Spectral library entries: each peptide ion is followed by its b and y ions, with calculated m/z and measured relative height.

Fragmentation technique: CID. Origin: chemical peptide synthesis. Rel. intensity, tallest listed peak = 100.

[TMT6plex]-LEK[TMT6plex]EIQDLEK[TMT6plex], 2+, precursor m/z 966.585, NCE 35
343.25=4 [b1] 376.28=34 [y1] 472.30=9 [b2] 505.32=13 [y2]
536.34=1 [b5++] 600.37=5 [b6++] 618.40=100 [y3] 657.89=28 [b7++]
714.43=6 [b8++] 730.94=37 [y8++] 733.43=19 [y4] 778.95=14 [b9++]
795.46=15 [y9++] 829.55=18 [b3] 861.49=13 [y5] 958.60=18 [b4]
974.57=9 [y6] 1071.68=14 [b5] 1103.61=11 [y7] 1199.74=17 [b6]
1314.77=100 [b7] 1427.85=9 [b8] 1460.87=8 [y8] 1556.89=21 [b9]
1589.92=4 [y9]

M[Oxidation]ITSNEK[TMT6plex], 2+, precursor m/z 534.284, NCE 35
261.13=49 [b2] 362.17=26 [b3] 376.28=76 [y1] 404.22=10 [y5++]
449.21=11 [b4] 460.77=2 [y6++] 505.32=36 [y2] 563.25=11 [b5]
619.36=28 [y3] 692.29=20 [b6] 706.39=48 [y4] 807.44=100 [y5]
920.53=1 [y6]

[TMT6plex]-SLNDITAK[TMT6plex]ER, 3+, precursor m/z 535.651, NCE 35
175.12=4 [y1] 366.73=1 [y4++] 417.26=2 [y5++] 430.29=1 [b2]
473.80=100 [y6++] 544.33=2 [b3] 644.87=3 [y9++] 651.40=5 [b8++]
659.36=50 [b4] 661.42=2 [y3] 715.92=23 [b9++] 772.44=4 [b5]
833.50=2 [y5]

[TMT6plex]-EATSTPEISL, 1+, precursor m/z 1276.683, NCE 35
359.21=2 [b1] 430.25=8 [b2] 531.30=17 [b3] 558.31=3 [y5]
618.33=23 [b4] 659.36=1 [y6] 719.38=82 [b5] 816.43=1 [b6]
918.48=2 [y9] 945.47=65 [b7] 1058.56=100 [b8] 1145.59=42 [b9]

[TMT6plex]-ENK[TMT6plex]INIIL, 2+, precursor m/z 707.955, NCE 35
358.27=2 [y3] 359.21=40 [b1] 471.83=4 [y6++] 472.31=21 [y4]
473.26=5 [b2] 528.85=3 [y7++] 529.32=1 [b5++] 585.40=2 [y5]
585.87=23 [b6++] 642.41=100 [b7++] 830.51=9 [b3] 942.65=1 [y6]
943.60=41 [b4] 1056.70=29 [y7] 1057.64=19 [b5]

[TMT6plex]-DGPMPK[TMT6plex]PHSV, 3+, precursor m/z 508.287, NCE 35
205.12=2 [y2] 342.18=3 [y3] 345.20=22 [b1] 402.22=8 [b2]
439.23=38 [y4] 447.27=30 [y6++] 542.81=100 [b6++] 589.83=12 [y9++]
591.34=5 [b7++] 630.31=25 [b4] 659.87=11 [b8++] 893.54=3 [y6]

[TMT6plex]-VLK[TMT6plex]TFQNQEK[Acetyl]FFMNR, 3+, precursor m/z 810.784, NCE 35
289.16=3 [y2] 329.24=16 [b1] 400.29=23 [b3++] 420.20=9 [y3]
442.32=14 [b2] 450.82=23 [b4++] 524.35=33 [b5++] 567.27=30 [y4]
571.28=1 [y8++] 588.38=62 [b6++] 628.30=2 [y9++] 645.40=64 [b7++]
692.33=4 [y10++] 709.43=49 [b8++] 714.34=38 [y5] 765.86=10 [y11++]
773.95=91 [b9++] 799.58=31 [b3] 816.39=2 [y12++] 859.01=100 [b10++]
884.44=50 [y6] 900.63=7 [b4] 932.54=73 [b11++] 995.01=33 [y13++]
1006.07=40 [b12++] 1013.49=34 [y7] 1047.70=9 [b5] 1051.56=72 [y14++]
1071.59=11 [b13++] 1128.62=42 [b14++] 1141.55=20 [y8] 1175.76=10 [b6]
1255.59=24 [y9] 1289.80=5 [b7] 1383.65=11 [y10] 1417.86=2 [b8]
1530.72=6 [y11] 1546.90=3 [b9] 1631.76=8 [y12]